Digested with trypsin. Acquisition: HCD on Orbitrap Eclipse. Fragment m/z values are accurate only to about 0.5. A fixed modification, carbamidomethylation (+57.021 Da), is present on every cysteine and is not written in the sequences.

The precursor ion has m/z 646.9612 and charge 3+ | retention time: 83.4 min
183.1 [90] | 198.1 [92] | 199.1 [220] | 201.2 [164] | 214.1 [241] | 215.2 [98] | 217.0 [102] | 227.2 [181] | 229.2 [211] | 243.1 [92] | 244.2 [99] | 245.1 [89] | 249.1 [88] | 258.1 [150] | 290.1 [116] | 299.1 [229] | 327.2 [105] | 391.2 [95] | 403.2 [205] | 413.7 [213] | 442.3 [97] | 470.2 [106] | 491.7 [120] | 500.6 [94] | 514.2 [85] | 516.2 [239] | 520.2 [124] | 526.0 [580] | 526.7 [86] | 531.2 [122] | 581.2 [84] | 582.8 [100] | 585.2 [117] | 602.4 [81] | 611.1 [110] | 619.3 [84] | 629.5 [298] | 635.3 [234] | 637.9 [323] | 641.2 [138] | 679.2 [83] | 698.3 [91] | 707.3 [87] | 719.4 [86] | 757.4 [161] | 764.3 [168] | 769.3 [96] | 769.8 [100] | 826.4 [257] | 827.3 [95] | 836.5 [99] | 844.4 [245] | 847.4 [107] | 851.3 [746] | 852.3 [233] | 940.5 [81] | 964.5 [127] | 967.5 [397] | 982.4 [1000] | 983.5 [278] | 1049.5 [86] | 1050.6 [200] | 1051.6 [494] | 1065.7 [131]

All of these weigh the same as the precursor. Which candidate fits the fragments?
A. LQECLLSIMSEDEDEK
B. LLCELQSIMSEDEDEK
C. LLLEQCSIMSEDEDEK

Option: B; peptide: LLCELQSIMSEDEDEK.

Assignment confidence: secure
Peak assignments: y3 at 391.2, y4 at 520.2, y5 at 635.3, y6 at 764.3, y7 at 851.3, y8 at 982.4, y8^2 at 491.7, b2 at 227.2, b4 at 516.2, b6 at 757.4, b7 at 844.4, precursor-H2O^3 at 641.2, y7 iso1 at 852.3, y8 iso1 at 983.5